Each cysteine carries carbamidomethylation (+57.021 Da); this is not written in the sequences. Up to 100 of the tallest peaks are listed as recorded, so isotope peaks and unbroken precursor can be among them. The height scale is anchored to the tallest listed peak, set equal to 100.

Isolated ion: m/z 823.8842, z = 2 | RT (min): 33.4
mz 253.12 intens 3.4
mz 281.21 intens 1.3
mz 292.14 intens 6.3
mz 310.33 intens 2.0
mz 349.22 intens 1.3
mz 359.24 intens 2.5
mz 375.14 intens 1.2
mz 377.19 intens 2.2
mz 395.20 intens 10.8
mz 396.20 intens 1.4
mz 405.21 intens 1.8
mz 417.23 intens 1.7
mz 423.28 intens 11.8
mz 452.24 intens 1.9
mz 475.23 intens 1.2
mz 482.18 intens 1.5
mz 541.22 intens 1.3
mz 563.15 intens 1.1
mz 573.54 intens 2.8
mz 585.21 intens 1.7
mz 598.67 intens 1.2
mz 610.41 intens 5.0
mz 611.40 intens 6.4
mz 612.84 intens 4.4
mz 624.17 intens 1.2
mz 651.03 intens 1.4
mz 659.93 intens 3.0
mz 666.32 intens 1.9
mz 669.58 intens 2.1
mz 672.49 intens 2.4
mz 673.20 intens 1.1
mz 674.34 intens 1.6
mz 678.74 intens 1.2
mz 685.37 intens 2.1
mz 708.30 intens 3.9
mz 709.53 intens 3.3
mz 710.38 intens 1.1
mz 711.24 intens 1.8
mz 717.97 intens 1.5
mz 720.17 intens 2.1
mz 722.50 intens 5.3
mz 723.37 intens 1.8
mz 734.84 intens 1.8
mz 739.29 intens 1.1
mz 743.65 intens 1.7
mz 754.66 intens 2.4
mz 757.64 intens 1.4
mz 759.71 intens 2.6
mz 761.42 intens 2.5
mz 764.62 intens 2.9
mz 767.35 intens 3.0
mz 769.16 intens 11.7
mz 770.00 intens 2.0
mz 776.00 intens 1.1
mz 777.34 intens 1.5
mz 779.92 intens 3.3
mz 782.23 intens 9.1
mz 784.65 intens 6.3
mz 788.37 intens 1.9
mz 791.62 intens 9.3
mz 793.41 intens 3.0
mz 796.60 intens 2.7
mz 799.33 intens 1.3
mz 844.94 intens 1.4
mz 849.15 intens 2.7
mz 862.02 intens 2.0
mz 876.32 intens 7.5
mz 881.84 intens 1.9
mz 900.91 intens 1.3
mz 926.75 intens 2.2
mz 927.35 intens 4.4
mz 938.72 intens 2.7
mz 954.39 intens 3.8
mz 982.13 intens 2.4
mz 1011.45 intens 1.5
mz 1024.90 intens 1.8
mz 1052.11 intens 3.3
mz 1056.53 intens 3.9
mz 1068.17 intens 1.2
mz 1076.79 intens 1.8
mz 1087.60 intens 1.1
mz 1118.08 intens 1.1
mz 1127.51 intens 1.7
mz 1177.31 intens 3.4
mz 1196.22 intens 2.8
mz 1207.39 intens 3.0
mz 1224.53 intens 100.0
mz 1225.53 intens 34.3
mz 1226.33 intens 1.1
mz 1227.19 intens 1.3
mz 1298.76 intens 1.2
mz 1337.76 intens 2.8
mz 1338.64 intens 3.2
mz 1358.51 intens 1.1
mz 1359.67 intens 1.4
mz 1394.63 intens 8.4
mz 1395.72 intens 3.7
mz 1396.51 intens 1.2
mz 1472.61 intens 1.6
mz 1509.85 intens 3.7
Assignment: HDGIPAECTTIYNR (0.99)
Chemical formula: C69H107N21O24S; Monoisotopic mass: 1645.7519 Da; Precursor error: +1.2 ppm; Share of listed intensity explained: 50%; Bonds covered: 7 of 13; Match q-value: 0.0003; Source protein: Angiopoietin-related protein 3 (ANGPTL3, Q9Y5C1); Organism: Homo sapiens; Observed mass: 1645.754 Da
Explained peaks: 253.12 is b2, 292.14 is b3-H2O, 310.33 is b3, 395.20 is a4, 423.28 is b4, 612.84 is y10^2, 669.58 is y11^2, 720.17 is b7, 767.35 is y6, 927.35 is y7, 1056.53 is y8, 1224.53 is y10, 1225.53 is y10 M+1, 1337.76 is y11, 1394.63 is y12, 1395.72 is y12 M+1, 1509.85 is y13

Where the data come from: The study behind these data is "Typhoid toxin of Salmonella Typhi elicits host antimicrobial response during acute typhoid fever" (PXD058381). Organism(s): Homo sapiens. Digestion: trypsin. MS2 spectra: CID, acquired on LTQ Orbitrap Elite. Low-resolution MS/MS; allow 0.5 m/z on fragment masses.